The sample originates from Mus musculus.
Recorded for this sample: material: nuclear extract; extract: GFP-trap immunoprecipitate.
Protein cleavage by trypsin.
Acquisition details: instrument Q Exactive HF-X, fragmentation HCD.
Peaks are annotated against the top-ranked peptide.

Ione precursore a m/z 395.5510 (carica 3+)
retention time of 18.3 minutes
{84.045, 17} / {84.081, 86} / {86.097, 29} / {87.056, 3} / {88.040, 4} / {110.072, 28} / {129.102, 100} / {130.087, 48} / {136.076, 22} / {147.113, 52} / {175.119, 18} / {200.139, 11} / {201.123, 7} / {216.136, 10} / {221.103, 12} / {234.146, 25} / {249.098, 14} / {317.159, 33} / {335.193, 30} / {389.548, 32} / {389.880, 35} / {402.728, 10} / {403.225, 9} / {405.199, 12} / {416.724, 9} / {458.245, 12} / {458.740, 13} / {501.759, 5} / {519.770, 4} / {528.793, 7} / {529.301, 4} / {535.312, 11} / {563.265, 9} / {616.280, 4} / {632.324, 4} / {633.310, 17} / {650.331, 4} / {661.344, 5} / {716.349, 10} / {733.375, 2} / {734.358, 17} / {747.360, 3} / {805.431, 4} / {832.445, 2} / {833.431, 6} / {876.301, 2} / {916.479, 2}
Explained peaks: 147.113 = y1 +K | 234.146 = y2 +S | 335.193 = y3 +T | 528.793 = y9++ | 535.312 = b4 | 650.331 = b5 +D | 519.770 = b9++ | 129.102 = y1-H2O | 130.087 = y1-NH3 | 216.136 = y2-H2O | 249.098 = b2-NH3 | 405.199 = b3-NH3 | 632.324 = b5-H2O | 633.310 = b5-NH3 | 317.159 = b5-NH3++ | 733.375 = b6-H2O | 734.358 = b6-NH3 | 832.445 = b7-H2O | 833.431 = b7-NH3 | 416.724 = b7-H2O++ | 389.548 = prec-H2O+++ | 389.880 = prec-NH3+++ | 201.123 = internal TV | 84.045 = immonium Q-NH3 | 84.081 = immonium K-NH3 | 86.097 = immonium L/I | 88.040 = immonium D | 110.072 = immonium H
Assignment: QHRLDTVTSK
Conf.: 99%
Competing matches: none
Mods: none
Chemical formula: C49H85N17O17
Theoretical neutral mass: 1183.6309 Da
Precursor error: +0.2 ppm
Share of listed intensity explained: 80%
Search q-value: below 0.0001